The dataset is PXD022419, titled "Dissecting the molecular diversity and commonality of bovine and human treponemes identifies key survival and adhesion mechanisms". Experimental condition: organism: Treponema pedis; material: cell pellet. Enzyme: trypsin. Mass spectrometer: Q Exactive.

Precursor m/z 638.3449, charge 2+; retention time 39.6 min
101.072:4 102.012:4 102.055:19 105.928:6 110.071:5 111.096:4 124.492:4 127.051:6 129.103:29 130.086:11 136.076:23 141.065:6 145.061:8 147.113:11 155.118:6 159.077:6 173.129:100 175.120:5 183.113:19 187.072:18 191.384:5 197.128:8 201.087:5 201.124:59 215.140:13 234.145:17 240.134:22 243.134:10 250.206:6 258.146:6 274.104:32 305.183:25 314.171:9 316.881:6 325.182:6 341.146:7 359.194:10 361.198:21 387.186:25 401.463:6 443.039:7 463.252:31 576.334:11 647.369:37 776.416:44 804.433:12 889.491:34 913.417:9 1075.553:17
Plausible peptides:
1) LSGEIEALSAASK	0.99
Modified residues: none; Formula: C54H94N14O21; Calculated monoisotopic mass: 1274.6718 Da; Precursor error: +2.7 ppm; Backbone bonds with an ion: 10 of 12; Order not shown by the fragments: L1-S2, S9-A10
Annotation: 102.055 immonium E, 127.051 int. SG-H2O, 129.103 y1-H2O+, 130.086 y1-NH3+, 141.065 int. SA-H2O, 145.061 int. SG, 147.113 y1+, 159.077 int. SA, 173.129 a2+, 183.113 b2-H2O+, 187.072 int. GE, 201.087 int. EA, 201.124 b2+, 215.140 int. EI-CO, 234.145 y2+, 240.134 b3-H2O+, 243.134 int. EI, 258.146 b3+, 274.104 int. SGE, 305.183 y3+, 314.171 int. IEA, 359.194 y4-NH3+, 387.186 b4+, 463.252 y5+, 576.334 y6+, 647.369 y7+, 776.416 y8+, 889.491 y9+, 1075.553 y11+